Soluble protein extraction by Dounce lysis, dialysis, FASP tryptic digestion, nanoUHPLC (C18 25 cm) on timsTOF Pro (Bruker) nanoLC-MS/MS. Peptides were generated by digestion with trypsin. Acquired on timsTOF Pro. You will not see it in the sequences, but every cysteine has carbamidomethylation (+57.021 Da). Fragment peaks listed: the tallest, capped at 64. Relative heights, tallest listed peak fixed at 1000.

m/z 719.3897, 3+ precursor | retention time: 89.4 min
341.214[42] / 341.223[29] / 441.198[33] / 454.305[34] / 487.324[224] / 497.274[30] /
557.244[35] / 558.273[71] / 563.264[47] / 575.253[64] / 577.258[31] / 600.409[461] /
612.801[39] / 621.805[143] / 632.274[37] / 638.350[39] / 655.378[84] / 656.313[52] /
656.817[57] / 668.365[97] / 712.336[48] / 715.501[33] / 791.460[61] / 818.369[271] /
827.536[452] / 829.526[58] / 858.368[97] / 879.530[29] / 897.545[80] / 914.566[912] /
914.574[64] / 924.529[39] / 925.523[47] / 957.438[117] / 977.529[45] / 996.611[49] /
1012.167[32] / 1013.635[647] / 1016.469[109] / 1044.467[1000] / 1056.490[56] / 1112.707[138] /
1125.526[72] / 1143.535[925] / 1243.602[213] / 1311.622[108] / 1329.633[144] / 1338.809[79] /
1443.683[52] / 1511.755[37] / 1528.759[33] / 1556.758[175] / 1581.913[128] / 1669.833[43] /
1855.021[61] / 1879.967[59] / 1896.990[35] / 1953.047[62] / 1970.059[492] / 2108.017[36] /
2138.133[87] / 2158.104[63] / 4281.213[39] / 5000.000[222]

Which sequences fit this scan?
SVDCLKDPEVVSNILNILK 0.99

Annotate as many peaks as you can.
441.198 = int. DPEV, 454.305 = int. ILNI, 487.324 = y4, 557.244 = b5-18, 563.264 = b10-18^2, 575.253 = b5, 600.409 = y5, 612.801 = b11-18^2, 621.805 = b11^2, 656.313 = b12-18^2, 656.817 = b12-17^2, 791.460 = y14^2, 818.369 = b7, 827.536 = y7, 897.545 = y8-17, 914.566 = y8, 996.611 = y9-17, 1013.635 = y9, 1016.469 = a9, 1044.467 = b9, 1112.707 = y10, 1125.526 = b10-18, 1143.535 = b10, 1311.622 = b12-18, 1329.633 = b12, 1338.809 = y12, 1443.683 = b13, 1528.759 = a14, 1556.758 = b14, 1581.913 = y14, 1669.833 = b15, 1855.021 = y16, 1879.967 = b17-17, 1896.990 = b17, 1953.047 = y17-17, 1970.059 = y17

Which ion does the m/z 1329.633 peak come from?
m/z 1329.633, ion b12, the first 12 residues (SVDCLKDPEVVS), charge 1+.

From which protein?
Importin N-terminal domain-containing protein (EDS130_LOCUS15797, A0A814I6W0, Adineta ricciae), residues 671 to 689; number of other genes with the same peptide: 5.

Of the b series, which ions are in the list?
b5, b7, b9, b10, b11, b12, b13, b14, b15 and b17.

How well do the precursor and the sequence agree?
The error is -4.0 ppm relative to the theoretical m/z of 719.3926.